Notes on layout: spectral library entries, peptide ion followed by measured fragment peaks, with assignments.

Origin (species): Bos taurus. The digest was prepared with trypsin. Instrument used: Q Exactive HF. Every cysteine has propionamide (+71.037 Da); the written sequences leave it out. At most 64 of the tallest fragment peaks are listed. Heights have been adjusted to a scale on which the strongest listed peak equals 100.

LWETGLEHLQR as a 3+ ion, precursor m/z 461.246
141.102 <100>
593.340 <93>
706.423 <79>
532.777 <68> [y9-H2O++]
272.176 <58> [a2]
553.321 <58> [y4]
175.119 <55> [y1]
187.144 <55>
682.365 <54> [y5]
477.263 <51> [y8++]
159.092 <50> [imm(W)]
430.278 <43>
215.139 <42>
626.311 <37> [y10-NH3++]
187.086 <35>
300.170 <33> [b2]
416.262 <33> [y3]
953.517 <29> [y8]
852.462 <29> [y7]
541.779 <28> [y9++]
426.738 <28> [y7++]
303.178 <26> [y2]
136.076 <22>
277.161 <21> [y4++]
132.081 <20>
170.060 <19>
634.822 <19> [y10++]
807.472 <18>
523.772 <17>
696.338 <16>
197.129 <15>
316.129 <15> [int(WE)]
129.102 <15>
212.976 <15>
130.087 <14>
130.065 <14>
110.072 <14> [imm(H)]
249.160 <14>
142.123 <14>
216.102 <13>
120.081 <13>
468.257 <12> [y8-H2O++]
102.056 <12> [imm(E)]
310.213 <12>
199.181 <12>
213.087 <11> [int(ET-H2O)]
648.329 <11>
147.113 <11>
418.210 <10>
414.283 <10>
231.098 <10> [int(ET)]
417.876 <10>
621.313 <8>
359.241 <8>
140.071 <8>
355.198 <8>
152.108 <8>
341.685 <8> [y5++]
203.102 <8> [int(ET-CO)]
1082.574 <8> [y9]
452.229 <8>
398.227 <8> [y6++]
795.442 <7> [y6]
468.749 <7> [y8-NH3++]
Confidence: firm, 99%